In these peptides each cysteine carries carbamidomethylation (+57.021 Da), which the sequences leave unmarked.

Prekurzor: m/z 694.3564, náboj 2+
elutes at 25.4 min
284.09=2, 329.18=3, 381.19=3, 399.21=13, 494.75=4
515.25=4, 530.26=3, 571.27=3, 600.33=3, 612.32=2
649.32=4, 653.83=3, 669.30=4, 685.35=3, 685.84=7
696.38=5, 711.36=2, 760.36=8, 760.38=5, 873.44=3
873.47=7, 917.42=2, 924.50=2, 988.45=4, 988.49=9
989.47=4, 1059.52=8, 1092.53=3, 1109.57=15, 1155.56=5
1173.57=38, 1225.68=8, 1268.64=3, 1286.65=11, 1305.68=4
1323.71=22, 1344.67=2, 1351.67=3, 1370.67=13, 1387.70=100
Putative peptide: TLNADLM[Oxidation]TLSHR (0.99)
Mods: oxidation on M7; Molecular formula: C57H98N18O20S; Calculated mass: 1386.6925 Da; Error: +4.1 ppm; Bonds covered: 7 of 11; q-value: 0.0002; Protein: Laminin subunit alpha-1 (Lama1, P19137); Organism: Mus musculus; Neutral mass: 1386.698 Da; Order not fixed by the main ion series: M7-L9, S10-R12
Assignments: 329.18 (b3), 399.21 (y3), 494.75 (y8^2+), 515.25 (b5), 530.26 (y9^2+), 685.35 (p-H2O^2+), 685.84 (p-NH3^2+), 696.38 (y6-CH4SO), 711.36 (b7-CH4SO), 760.38 (y6), 873.47 (y7), 988.49 (y8), 1059.52 (y9), 1109.57 (y10-CH4SO), 1155.56 (y10-H2O), 1173.57 (y10), 1268.64 (y11-H2O), 1286.65 (y11), 1387.70 (p)

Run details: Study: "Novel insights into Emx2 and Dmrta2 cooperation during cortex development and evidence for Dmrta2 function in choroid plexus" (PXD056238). Material from Mus musculus was analysed. Cleaved with trypsin. Instrument used: timsTOF Pro.